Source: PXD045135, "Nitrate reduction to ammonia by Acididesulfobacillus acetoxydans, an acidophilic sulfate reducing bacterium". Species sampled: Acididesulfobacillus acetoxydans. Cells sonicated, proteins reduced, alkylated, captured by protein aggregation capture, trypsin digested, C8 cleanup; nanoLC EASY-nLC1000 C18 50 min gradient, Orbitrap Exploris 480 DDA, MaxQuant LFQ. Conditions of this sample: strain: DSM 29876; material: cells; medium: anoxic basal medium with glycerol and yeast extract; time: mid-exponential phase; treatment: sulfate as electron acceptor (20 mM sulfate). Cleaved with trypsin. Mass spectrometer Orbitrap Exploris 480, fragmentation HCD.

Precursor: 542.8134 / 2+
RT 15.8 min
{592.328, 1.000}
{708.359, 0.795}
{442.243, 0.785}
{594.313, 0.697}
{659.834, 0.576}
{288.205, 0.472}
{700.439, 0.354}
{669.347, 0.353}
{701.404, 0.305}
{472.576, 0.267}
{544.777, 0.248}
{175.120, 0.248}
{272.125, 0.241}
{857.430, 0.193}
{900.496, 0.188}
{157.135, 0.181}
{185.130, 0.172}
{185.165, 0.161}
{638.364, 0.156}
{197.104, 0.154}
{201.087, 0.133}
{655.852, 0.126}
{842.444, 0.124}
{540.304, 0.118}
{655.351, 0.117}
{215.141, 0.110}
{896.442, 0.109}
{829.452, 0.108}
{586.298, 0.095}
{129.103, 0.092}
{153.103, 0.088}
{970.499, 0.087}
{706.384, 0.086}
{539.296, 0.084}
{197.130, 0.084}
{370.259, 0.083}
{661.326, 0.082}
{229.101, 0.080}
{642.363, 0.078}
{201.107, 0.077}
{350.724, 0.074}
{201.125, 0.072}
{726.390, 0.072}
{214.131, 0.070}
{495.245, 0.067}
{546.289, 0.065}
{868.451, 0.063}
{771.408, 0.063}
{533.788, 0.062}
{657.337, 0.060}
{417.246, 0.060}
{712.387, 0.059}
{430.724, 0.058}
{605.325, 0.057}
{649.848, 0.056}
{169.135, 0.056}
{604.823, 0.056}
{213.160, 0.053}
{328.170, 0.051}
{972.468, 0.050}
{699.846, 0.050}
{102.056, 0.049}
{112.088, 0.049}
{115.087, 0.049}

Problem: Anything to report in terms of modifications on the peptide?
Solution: The answer is no.

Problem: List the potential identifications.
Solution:
1. ALAQGQVELR (confident)

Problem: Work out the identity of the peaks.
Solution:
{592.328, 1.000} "n/a"
{708.359, 0.795} "n/a"
{442.243, 0.785} "n/a"
{594.313, 0.697} "n/a"
{659.834, 0.576} "n/a"
{288.205, 0.472} "y2"
{700.439, 0.354} "n/a"
{669.347, 0.353} "n/a"
{701.404, 0.305} "y6"
{472.576, 0.267} "n/a"
{544.777, 0.248} "n/a"
{175.120, 0.248} "y1"
{272.125, 0.241} "n/a"
{857.430, 0.193} "n/a"
{900.496, 0.188} "y8"
{157.135, 0.181} "a2"
{185.130, 0.172} "b2"
{185.165, 0.161} "n/a"
{638.364, 0.156} "n/a"
{197.104, 0.154} "n/a"
{201.087, 0.133} "n/a"
{655.852, 0.126} "n/a"
{842.444, 0.124} "n/a"
{540.304, 0.118} "n/a"
{655.351, 0.117} "n/a"
{215.141, 0.110} "n/a"
{896.442, 0.109} "n/a"
{829.452, 0.108} "y7"
{586.298, 0.095} "n/a"
{129.103, 0.092} "n/a"
{153.103, 0.088} "n/a"
{970.499, 0.087} "n/a"
{706.384, 0.086} "n/a"
{539.296, 0.084} "n/a"
{197.130, 0.084} "n/a"
{370.259, 0.083} "n/a"
{661.326, 0.082} "n/a"
{229.101, 0.080} "n/a"
{642.363, 0.078} "n/a"
{201.107, 0.077} "n/a"
{350.724, 0.074} "n/a"
{201.125, 0.072} "n/a"
{726.390, 0.072} "n/a"
{214.131, 0.070} "n/a"
{495.245, 0.067} "n/a"
{546.289, 0.065} "n/a"
{868.451, 0.063} "n/a"
{771.408, 0.063} "n/a"
{533.788, 0.062} "n/a"
{657.337, 0.060} "n/a"
{417.246, 0.060} "y3"
{712.387, 0.059} "n/a"
{430.724, 0.058} "n/a"
{605.325, 0.057} "n/a"
{649.848, 0.056} "n/a"
{169.135, 0.056} "n/a"
{604.823, 0.056} "n/a"
{213.160, 0.053} "n/a"
{328.170, 0.051} "n/a"
{972.468, 0.050} "n/a"
{699.846, 0.050} "n/a"
{102.056, 0.049} "Imm-E"
{112.088, 0.049} "Imm-R-NH3"
{115.087, 0.049} "n/a"
Probable co-eluting peptide: GRLDPVIGRDEEIR [z=3] - 214.13: b2; 442.24: b4; 539.30: b5; 546.29: y4; 638.36: b6